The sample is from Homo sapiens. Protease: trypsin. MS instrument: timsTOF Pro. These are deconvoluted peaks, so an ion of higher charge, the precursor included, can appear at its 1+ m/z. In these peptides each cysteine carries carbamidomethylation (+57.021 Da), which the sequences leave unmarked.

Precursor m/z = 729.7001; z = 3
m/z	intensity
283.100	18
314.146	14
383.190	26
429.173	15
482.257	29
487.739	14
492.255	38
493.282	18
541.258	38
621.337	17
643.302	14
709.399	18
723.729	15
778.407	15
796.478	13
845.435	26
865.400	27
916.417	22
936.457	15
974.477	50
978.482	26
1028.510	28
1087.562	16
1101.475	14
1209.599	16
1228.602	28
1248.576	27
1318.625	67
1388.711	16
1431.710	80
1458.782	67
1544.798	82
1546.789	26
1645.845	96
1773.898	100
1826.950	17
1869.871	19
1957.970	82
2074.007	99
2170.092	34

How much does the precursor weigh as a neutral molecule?
2186.078 Da, which is the difference m/z − 1.00728 multiplied by 3.

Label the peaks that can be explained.
314.146 int(GQQ) | 429.173 int(DGQQ) | 487.739 y8++ | 493.282 y4 | 621.337 y5 | 643.302 b6 | 845.435 y7 | 974.477 y8 | 1028.510 y18-H2O++ | 1087.562 y9 | 1318.625 y11 | 1431.710 y12 | 1544.798 y13 | 1645.845 y14 | 1773.898 y15 | 2074.007 y18

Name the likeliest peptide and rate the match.
IDGQQTIIACIESHQFQAK
Certainty: 99%